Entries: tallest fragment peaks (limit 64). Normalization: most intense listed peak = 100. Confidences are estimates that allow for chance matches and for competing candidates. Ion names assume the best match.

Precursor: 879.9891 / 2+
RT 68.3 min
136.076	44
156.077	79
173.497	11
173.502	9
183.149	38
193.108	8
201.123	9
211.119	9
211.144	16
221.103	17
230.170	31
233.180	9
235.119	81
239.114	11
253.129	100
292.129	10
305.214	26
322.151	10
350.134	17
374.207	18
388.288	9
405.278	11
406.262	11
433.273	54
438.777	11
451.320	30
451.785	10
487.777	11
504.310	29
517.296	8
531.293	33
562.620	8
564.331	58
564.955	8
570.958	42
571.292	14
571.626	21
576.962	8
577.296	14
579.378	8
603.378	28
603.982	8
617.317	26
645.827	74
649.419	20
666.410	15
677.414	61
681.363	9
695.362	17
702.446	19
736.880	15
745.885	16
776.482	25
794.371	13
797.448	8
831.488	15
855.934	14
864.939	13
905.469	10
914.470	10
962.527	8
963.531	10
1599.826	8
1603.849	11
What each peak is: y1 = 451.32, y2 = 579.38, y3 = 666.41, y4 = 797.45, b1 = 433.27, b2 = 504.31, b3 = 603.38, b4 = 702.45, b5 = 831.49, b6 = 962.53, a1 = 405.28, whole tag = 305.21, b6 isotope = 963.53
Candidate peptides:
#1 [TMTpro]-QAVVEMMSQK[TMTpro]: 99%
Modifications: a TMTpro tag on the N-terminus and a TMTpro tag on K10 | Theoretical neutral mass: 1757.9665 Da | Precursor error: -1.6 ppm | Matched intensity: 19% | Protein match: Prefoldin subunit 5 (Pfdn5, B5DFN4) | Position in protein: 129-138 | Precursor neutral mass: 1757.964 Da | Order taken from the database: none

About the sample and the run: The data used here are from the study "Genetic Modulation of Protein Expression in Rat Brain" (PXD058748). The analysed material came from Rattus norvegicus. Sample conditions: material: whole brain. Peptides were generated by digestion with trypsin. Data were collected with HCD fragmentation on Orbitrap Fusion.